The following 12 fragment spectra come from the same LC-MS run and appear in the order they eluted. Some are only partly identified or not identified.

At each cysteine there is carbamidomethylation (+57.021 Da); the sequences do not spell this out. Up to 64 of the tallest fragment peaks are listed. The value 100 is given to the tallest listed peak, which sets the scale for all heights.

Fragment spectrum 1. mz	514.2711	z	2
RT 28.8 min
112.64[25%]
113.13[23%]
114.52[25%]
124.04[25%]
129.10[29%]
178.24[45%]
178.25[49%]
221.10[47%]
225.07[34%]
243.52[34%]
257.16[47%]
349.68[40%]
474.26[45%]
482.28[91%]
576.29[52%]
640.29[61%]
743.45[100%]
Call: M(+15.99)HLNQIQK
Match confidence: very likely, 90%
Runners-up: n/a
Calculated monoisotopic mass: 1026.5280 Da
Intensity explained: 44%
Cleavages seen: 2 of 7
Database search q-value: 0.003
Observed mass: 1026.528 Da
Annotation:
| m/z | ion |
|---|---|
| 129.10 | y1-H2O |
| 221.10 | b2-CH4SO |
| 257.16 | y2-H2O |
| 576.29 | b5-CH4SO |
| 640.29 | b5 |
| 743.45 | y6 |

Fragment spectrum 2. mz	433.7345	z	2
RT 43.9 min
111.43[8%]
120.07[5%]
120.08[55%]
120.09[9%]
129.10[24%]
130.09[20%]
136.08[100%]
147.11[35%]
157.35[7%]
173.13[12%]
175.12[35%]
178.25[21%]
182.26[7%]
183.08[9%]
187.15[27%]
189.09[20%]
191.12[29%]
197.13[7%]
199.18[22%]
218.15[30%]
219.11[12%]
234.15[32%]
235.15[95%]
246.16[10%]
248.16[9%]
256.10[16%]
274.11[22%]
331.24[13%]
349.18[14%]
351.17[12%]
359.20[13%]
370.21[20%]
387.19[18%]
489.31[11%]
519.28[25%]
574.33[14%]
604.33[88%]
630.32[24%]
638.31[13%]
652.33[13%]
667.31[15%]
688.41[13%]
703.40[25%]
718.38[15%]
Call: YVDSAIAK
Match confidence: near certain, 99%
Runners-up: n/a
Calculated monoisotopic mass: 865.4545 Da
Intensity explained: 49%
Cleavages seen: 6 of 7
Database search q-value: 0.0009
Observed mass: 865.454 Da
Annotation:
| m/z | ion |
|---|---|
| 129.10 | y1-H2O |
| 130.09 | y1-NH3 |
| 136.08 | Y immonium |
| 147.11 | y1 |
| 218.15 | y2 |
| 235.15 | a2 |
| 256.10 | internal DSA-H2O |
| 274.11 | internal DSA |
| 331.24 | y3 |
| 387.19 | internal DSAI |
| 489.31 | y5 |
| 604.33 | y6 |
| 703.40 | y7 |

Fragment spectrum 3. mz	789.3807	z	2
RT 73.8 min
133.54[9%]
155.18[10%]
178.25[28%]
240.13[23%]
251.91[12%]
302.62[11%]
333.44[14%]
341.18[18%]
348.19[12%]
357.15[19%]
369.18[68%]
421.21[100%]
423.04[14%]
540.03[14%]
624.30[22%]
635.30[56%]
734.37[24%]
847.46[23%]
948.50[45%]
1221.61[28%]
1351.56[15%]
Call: NNQCITLVGETGSGK
Match confidence: very likely, 90%
Runners-up: n/a
Calculated monoisotopic mass: 1576.7515 Da
Intensity explained: 37%
Cleavages seen: 6 of 14
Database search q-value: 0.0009
Observed mass: 1576.747 Da
Annotation:
| m/z | ion |
|---|---|
| 348.19 | y4 |
| 357.15 | b3 |
| 635.30 | y7 |
| 734.37 | y8 |
| 847.46 | y9 |
| 948.50 | y10 |
| 1221.61 | y12 |

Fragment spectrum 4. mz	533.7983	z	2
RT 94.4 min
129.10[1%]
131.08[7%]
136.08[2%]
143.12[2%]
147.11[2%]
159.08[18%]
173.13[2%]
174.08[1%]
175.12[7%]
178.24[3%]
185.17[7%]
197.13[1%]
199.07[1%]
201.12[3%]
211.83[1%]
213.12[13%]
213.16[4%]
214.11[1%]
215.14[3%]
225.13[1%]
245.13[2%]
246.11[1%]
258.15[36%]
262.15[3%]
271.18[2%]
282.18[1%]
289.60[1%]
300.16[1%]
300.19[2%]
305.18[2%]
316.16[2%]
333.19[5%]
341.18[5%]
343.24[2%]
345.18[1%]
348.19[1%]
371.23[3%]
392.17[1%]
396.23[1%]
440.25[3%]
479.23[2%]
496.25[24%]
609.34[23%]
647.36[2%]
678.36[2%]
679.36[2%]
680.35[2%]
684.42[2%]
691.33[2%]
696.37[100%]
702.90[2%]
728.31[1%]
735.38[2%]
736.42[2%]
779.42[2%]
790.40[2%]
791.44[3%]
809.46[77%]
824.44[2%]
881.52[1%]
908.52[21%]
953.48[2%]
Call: SAVLSLYASR
Match confidence: near certain, 99%
Runners-up: n/a
Calculated monoisotopic mass: 1065.5819 Da
Intensity explained: 83%
Cleavages seen: 8 of 9
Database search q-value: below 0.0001
Observed mass: 1065.582 Da
Annotation:
| m/z | ion |
|---|---|
| 131.08 | a2 |
| 136.08 | Y immonium |
| 159.08 | b2 |
| 173.13 | internal LS-CO |
| 175.12 | y1 |
| 185.17 | internal VL-CO |
| 201.12 | internal LS |
| 213.16 | internal VL |
| 245.13 | y2-NH3 |
| 258.15 | b3 |
| 262.15 | y2 |
| 282.18 | internal VLS-H2O |
| 300.19 | internal VLS |
| 316.16 | y3-NH3 |
| 333.19 | y3 |
| 343.24 | a4 |
| 371.23 | b4 |
| 396.23 | y7-H2O^2 |
| 440.25 | b5-H2O |
| 479.23 | y4-NH3 |
| 496.25 | y4 |
| 609.34 | y5 |
| 678.36 | y6-H2O |
| 696.37 | y6 |
| 791.44 | y7-H2O |
| 809.46 | y7 |
| 908.52 | y8 |

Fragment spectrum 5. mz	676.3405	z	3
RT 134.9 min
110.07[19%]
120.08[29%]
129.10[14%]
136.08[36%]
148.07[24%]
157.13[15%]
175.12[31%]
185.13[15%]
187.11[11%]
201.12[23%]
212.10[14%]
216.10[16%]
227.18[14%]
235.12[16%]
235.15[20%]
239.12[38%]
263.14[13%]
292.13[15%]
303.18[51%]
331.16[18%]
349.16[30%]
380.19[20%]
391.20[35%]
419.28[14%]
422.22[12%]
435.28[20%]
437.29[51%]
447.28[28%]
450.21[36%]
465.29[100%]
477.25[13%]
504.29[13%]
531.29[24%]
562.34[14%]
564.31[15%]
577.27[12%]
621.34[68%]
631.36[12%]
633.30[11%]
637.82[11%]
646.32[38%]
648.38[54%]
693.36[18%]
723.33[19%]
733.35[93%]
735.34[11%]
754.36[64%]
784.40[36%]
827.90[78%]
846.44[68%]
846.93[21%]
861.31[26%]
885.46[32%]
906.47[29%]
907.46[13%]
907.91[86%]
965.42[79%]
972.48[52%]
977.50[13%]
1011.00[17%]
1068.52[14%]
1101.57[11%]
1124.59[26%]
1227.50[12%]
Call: VYQIYGENTLISDLDQR
Match confidence: near certain, 99%
Runners-up: n/a
Calculated monoisotopic mass: 2026.0007 Da
Intensity explained: 23%
Cleavages seen: 10 of 16
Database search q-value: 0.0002
Observed mass: 2026.000 Da
Annotation:
| m/z | ion |
|---|---|
| 136.08 | Y immonium |
| 175.12 | y1 |
| 235.15 | a2 |
| 263.14 | b2 |
| 303.18 | y2 |
| 391.20 | b3 |
| 504.29 | b4 |
| 531.29 | y4 |
| 646.32 | y5 |
| 733.35 | y6 |
| 846.44 | y7 |
| 1068.52 | b9 |

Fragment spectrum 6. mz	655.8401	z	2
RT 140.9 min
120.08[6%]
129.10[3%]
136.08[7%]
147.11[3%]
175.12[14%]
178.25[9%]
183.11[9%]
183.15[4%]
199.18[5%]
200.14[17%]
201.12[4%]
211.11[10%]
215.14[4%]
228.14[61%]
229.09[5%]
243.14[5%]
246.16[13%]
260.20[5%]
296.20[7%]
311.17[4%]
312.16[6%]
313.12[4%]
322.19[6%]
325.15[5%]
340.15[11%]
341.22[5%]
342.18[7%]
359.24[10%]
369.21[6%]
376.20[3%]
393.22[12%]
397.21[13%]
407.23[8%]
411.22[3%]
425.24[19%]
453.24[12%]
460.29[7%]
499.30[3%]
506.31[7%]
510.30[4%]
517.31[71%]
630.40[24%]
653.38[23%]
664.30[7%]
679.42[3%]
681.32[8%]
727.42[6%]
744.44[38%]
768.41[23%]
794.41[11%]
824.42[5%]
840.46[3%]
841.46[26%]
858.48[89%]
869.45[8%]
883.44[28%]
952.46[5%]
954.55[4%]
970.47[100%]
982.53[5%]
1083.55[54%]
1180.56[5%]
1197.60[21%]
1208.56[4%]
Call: INISDDFLAFR
Match confidence: near certain, 99%
Runners-up: n/a
Calculated monoisotopic mass: 1309.6667 Da
Intensity explained: 45%
Cleavages seen: 10 of 10
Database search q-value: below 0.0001
Observed mass: 1309.666 Da
Annotation:
| m/z | ion |
|---|---|
| 120.08 | F immonium |
| 175.12 | y1 |
| 183.11 | internal IS-H2O |
| 200.14 | a2 |
| 201.12 | internal IS |
| 211.11 | b2-NH3 |
| 228.14 | b2 |
| 322.19 | y2 |
| 341.22 | b3 |
| 376.20 | y3-NH3 |
| 393.22 | y3 |
| 411.22 | b4-NH3 |
| 506.31 | y4 |
| 653.38 | y5 |
| 768.41 | y6 |
| 883.44 | y7 |
| 952.46 | y8-H2O |
| 970.47 | y8 |
| 1083.55 | y9 |
| 1180.56 | y10-NH3 |
| 1197.60 | y10 |

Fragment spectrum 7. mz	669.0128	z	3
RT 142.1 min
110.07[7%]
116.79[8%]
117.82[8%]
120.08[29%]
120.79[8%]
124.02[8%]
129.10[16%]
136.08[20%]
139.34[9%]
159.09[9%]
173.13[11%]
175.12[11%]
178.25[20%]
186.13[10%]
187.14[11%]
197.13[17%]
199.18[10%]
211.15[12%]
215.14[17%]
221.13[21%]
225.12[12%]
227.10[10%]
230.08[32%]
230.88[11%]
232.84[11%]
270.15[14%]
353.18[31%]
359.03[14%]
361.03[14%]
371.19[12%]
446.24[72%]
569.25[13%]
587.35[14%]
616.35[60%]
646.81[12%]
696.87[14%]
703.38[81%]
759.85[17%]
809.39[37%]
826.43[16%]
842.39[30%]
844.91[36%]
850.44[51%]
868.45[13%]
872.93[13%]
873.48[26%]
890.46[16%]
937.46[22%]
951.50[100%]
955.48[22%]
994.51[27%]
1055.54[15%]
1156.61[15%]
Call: ELQIDENLVTFSGLPSSR
Match confidence: near certain, 99%
Runners-up: n/a
Calculated monoisotopic mass: 2004.0164 Da
Intensity explained: 49%
Cleavages seen: 9 of 17
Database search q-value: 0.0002
Observed mass: 2004.017 Da
Annotation:
| m/z | ion |
|---|---|
| 120.08 | F immonium |
| 175.12 | y1 |
| 211.15 | internal LP |
| 215.14 | a2 |
| 225.12 | b2-H2O |
| 353.18 | b3-H2O |
| 371.19 | b3 |
| 446.24 | y4 |
| 616.35 | y6 |
| 703.38 | y7 |
| 842.39 | b7 |
| 850.44 | y8 |
| 937.46 | b8-H2O |
| 951.50 | y9 |
| 955.48 | b8 |

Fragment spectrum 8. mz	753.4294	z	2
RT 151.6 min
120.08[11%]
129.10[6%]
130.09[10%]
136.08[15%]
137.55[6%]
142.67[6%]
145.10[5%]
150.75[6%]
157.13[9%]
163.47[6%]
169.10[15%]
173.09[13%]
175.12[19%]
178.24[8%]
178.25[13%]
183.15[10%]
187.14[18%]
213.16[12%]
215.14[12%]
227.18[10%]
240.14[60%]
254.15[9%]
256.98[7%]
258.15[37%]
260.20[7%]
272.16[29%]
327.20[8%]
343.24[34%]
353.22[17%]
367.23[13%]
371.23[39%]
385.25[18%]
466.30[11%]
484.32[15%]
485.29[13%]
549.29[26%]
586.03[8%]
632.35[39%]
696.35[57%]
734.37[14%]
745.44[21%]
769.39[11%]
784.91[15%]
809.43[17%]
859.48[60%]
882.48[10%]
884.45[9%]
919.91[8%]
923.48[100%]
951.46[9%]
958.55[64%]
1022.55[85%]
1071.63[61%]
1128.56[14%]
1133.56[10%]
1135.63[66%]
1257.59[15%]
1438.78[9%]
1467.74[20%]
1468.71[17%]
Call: VSAILVNIFGGIM(+15.99)R
Match confidence: near certain, 99%
Runners-up: n/a
Calculated monoisotopic mass: 1504.8436 Da
Intensity explained: 74%
Cleavages seen: 9 of 13
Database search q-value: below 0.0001
Observed mass: 1504.844 Da
Annotation:
| m/z | ion |
|---|---|
| 120.08 | F immonium |
| 169.10 | b2-H2O |
| 175.12 | y1 |
| 213.16 | internal LV |
| 227.18 | internal IL |
| 240.14 | b3-H2O |
| 254.15 | internal SAI-H2O |
| 258.15 | b3 |
| 272.16 | internal SAI |
| 327.20 | internal LVN |
| 343.24 | a4 |
| 353.22 | b4-H2O |
| 371.23 | b4 |
| 385.25 | internal SAIL |
| 466.30 | b5-H2O |
| 484.32 | b5 |
| 485.29 | y5-CH4SO |
| 549.29 | y5 |
| 632.35 | y6-CH4SO |
| 696.35 | y6 |
| 745.44 | y7-CH4SO |
| 809.43 | y7 |
| 859.48 | y8-CH4SO |
| 923.48 | y8 |
| 958.55 | y9-CH4SO |
| 1022.55 | y9 |
| 1071.63 | b11 |
| 1135.63 | y10 |

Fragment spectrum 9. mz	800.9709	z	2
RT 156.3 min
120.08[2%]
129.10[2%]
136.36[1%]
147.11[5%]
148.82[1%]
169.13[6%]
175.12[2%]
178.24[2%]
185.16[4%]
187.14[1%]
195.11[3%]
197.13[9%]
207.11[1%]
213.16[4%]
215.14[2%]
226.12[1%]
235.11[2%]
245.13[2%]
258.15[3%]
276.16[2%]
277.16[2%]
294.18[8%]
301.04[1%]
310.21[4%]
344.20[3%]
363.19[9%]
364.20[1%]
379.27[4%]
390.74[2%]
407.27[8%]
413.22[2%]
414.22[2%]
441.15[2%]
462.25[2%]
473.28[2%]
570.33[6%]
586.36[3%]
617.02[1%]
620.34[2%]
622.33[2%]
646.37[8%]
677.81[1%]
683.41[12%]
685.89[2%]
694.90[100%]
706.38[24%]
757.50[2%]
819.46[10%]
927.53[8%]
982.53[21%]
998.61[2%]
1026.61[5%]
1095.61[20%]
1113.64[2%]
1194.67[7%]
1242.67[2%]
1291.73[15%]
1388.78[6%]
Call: IVPPVIYLPFVSEK
Match confidence: near certain, 99%
Runners-up: n/a
Calculated monoisotopic mass: 1599.9276 Da
Intensity explained: 84%
Cleavages seen: 11 of 13
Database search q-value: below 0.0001
Observed mass: 1599.927 Da
Annotation:
| m/z | ion |
|---|---|
| 120.08 | F immonium |
| 129.10 | y1-H2O |
| 147.11 | y1 |
| 169.13 | internal VP-CO |
| 185.16 | a2 |
| 195.11 | internal PP |
| 197.13 | internal VP |
| 213.16 | b2 |
| 245.13 | internal PF |
| 258.15 | y2-H2O |
| 276.16 | y2 |
| 277.16 | internal IY |
| 294.18 | internal VPP |
| 310.21 | b3 |
| 344.20 | internal PFV |
| 363.19 | y3 |
| 379.27 | a4 |
| 407.27 | b4 |
| 462.25 | y4 |
| 473.28 | internal PVIY |
| 570.33 | internal PPVIY |
| 586.36 | internal PVIYL |
| 646.37 | y11^2 |
| 683.41 | internal PPVIYL |
| 685.89 | y12-H2O^2 |
| 694.90 | y12^2 |
| 706.38 | y6 |
| 819.46 | y7 |
| 982.53 | y8 |
| 1095.61 | y9 |
| 1291.73 | y11 |
| 1388.78 | y12 |

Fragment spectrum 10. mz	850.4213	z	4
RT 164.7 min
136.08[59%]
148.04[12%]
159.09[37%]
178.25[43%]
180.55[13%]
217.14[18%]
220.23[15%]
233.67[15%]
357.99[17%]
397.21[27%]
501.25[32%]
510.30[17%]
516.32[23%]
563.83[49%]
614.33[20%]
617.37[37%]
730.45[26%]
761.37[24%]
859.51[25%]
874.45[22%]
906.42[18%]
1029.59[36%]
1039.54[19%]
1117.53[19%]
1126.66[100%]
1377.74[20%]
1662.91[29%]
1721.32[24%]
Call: AGGPAFLM(+15.99)LGGEGPESSYWVSYPGLEITNLAAK
Match confidence: very likely, 90%
Runners-up: n/a
Calculated monoisotopic mass: 3397.6540 Da
Intensity explained: 66%
Cleavages seen: 10 of 32
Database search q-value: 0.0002
Observed mass: 3397.656 Da
Annotation:
| m/z | ion |
|---|---|
| 136.08 | Y immonium |
| 159.09 | W immonium |
| 397.21 | internal PGLE |
| 501.25 | b6 |
| 510.30 | internal PGLEI |
| 516.32 | y5 |
| 563.83 | y11^2 |
| 614.33 | b7 |
| 617.37 | y6 |
| 730.45 | y7 |
| 761.37 | b8 |
| 874.45 | b9 |
| 1029.59 | y10 |
| 1117.53 | b12 |
| 1126.66 | y11 |

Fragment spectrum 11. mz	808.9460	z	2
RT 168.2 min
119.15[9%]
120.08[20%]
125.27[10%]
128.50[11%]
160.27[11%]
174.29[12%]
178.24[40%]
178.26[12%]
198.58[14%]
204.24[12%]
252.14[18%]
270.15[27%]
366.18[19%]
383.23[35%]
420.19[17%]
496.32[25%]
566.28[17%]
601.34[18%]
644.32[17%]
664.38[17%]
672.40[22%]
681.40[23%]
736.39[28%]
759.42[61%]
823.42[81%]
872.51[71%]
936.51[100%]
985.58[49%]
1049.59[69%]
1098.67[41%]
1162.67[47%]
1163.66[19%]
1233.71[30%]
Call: ANPTALLLSAVMM(+15.99)LR
Match confidence: toss-up, 60%
Runners-up: ANPTALLLSAVM(+15.99)MLR [toss-up, 40%]
Observed mass: 1615.877 Da
Annotation, assuming the first:
| m/z | ion |
|---|---|
| 252.14 | internal PTA-H2O |
| 270.15 | internal PTA |
| 366.18 | b4-H2O |
| 383.23 | internal PTAL |
| 496.32 | internal PTALL |
| 566.28 | y4 |
| 681.40 | b7 |
| 736.39 | y6 |
| 759.42 | y7-CH4SO |
| 823.42 | y7 |
| 872.51 | y8-CH4SO |
| 936.51 | y8 |
| 985.58 | y9-CH4SO |
| 1049.59 | y9 |
| 1162.67 | y10 |
| 1233.71 | y11 |

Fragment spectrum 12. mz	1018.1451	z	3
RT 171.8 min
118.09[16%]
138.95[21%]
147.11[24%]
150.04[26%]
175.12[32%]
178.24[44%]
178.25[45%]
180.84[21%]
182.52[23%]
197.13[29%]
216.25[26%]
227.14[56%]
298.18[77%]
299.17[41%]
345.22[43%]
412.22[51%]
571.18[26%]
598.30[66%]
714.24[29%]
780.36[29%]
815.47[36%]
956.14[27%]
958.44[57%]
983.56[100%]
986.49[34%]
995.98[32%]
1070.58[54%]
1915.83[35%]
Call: (+42.01)-ALANWLTPVEPECDNDDSPAVEEILGR
Match confidence: very likely, 90%
Runners-up: n/a
Calculated monoisotopic mass: 3051.4131 Da
Intensity explained: 62%
Cleavages seen: 10 of 26
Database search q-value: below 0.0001
Observed mass: 3051.413 Da
Annotation:
| m/z | ion |
|---|---|
| 175.12 | y1 |
| 197.13 | internal PV |
| 227.14 | b2 |
| 298.18 | b3 |
| 299.17 | internal LAN |
| 345.22 | y3 |
| 412.22 | b4 |
| 598.30 | b5 |
| 815.47 | y7 |
| 958.44 | y17^2 |
| 983.56 | y9 |
| 1070.58 | y10 |
| 1915.83 | y17 |

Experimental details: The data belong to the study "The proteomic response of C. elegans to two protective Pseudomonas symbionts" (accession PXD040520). The sample was obtained from Caenorhabditis elegans. Sample conditions: material: whole body; genotype: wild type; treatment: Pseudomonas lurida MYb11; time: 12 h post L4 (young adult); medium: peptone-free medium plates. Protease used: trypsin. Tandem mass spectra were obtained on Orbitrap Fusion Lumos by means of HCD fragmentation.